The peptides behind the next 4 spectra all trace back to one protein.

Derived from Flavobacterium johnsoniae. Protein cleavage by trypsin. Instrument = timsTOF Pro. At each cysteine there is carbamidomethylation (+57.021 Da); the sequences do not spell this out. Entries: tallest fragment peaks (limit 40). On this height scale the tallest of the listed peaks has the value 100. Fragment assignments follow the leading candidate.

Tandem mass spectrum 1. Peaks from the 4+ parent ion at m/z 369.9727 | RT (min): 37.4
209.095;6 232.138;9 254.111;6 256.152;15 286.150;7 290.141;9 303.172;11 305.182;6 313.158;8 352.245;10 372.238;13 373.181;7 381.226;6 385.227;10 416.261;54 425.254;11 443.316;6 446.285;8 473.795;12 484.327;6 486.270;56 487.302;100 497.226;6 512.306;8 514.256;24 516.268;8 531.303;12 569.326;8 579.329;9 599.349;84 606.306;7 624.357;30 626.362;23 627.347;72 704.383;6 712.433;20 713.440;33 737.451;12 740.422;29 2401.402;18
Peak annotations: 232.138 is y2 | 286.150 is y3-NH3 | 303.172 is y3 | 416.261 is y4 | 487.302 is y5 | 531.303 is b9^2 | 579.329 is b10-NH3^2 | 599.349 is a5 | 624.357 is y6 | 627.347 is b5 | 712.433 is a6 | 737.451 is y7 | 740.422 is b6
Top candidate: LIDREILHALAGR
Conf.: secure, 99%

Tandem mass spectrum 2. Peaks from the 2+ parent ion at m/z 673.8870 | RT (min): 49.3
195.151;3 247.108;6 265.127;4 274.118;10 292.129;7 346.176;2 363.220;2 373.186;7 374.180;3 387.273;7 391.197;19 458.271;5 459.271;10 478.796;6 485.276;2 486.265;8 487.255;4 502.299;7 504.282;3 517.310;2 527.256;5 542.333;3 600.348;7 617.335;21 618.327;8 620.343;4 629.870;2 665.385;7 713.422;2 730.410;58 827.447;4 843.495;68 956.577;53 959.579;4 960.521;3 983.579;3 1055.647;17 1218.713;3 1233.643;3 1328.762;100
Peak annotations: 274.118 is b2-H2O | 292.129 is b2 | 373.186 is b3-H2O | 387.273 is y3 | 391.197 is b3 | 478.796 is y8^2 | 485.276 is y4-NH3 | 486.265 is b4-H2O | 487.255 is b4-NH3 | 502.299 is y4 | 504.282 is b4 | 713.422 is b6-NH3 | 730.410 is y6 | 843.495 is y7 | 956.577 is y8 | 1055.647 is y9 | 1218.713 is y10
Top candidate: QYVILIDDVIR
Conf.: secure, 99%

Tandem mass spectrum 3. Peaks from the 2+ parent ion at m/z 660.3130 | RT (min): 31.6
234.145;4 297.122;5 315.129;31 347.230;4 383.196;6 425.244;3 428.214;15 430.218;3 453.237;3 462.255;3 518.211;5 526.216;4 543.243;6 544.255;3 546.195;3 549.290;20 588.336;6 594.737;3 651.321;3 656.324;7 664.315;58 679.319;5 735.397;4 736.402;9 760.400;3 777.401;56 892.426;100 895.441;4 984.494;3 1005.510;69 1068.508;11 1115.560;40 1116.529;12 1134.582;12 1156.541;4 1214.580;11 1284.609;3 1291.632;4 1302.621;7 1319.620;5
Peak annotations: 234.145 is y2 | 297.122 is b3-H2O | 315.129 is b3 | 347.230 is y3 | 428.214 is b4 | 462.255 is y4 | 526.216 is b5-NH3 | 543.243 is b5 | 549.290 is y5 | 651.321 is precursor-H2O^2 | 656.324 is b6 | 664.315 is y6 | 777.401 is y7 | 892.426 is y8 | 1005.510 is y9 | 1115.560 is y10-H2O | 1116.529 is y10-NH3
Top candidate: DAQLDIDSDLSK
Conf.: probable, 90%

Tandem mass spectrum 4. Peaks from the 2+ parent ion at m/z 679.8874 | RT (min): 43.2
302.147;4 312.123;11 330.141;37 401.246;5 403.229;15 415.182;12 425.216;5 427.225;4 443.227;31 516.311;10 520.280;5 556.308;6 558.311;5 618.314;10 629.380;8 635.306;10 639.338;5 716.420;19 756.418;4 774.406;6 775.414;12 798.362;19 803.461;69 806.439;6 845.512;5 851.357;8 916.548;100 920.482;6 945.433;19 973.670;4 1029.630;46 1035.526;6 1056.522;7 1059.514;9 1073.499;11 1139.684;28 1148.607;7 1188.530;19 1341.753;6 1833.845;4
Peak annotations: 302.147 is a3 | 330.141 is b3 | 403.229 is y4 | 425.216 is b4-H2O | 443.227 is b4 | 516.311 is y5 | 556.308 is b5 | 716.420 is y7 | 803.461 is y8 | 916.548 is y9 | 1029.630 is y10 | 1139.684 is y11-H2O
Top candidate: NSQIISSLINAAK
Conf.: secure, 99%

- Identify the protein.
  Polyphosphate kinase (ppk, A0A1M5IBI1).

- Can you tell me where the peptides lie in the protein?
  QYVILIDDVIR (193-203), DAQLDIDSDLSK (228-239), NSQIISSLINAAK (375-387), LIDREILHALAGR (513-525).

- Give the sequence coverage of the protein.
  Coverage = 49/692 residues = 7%.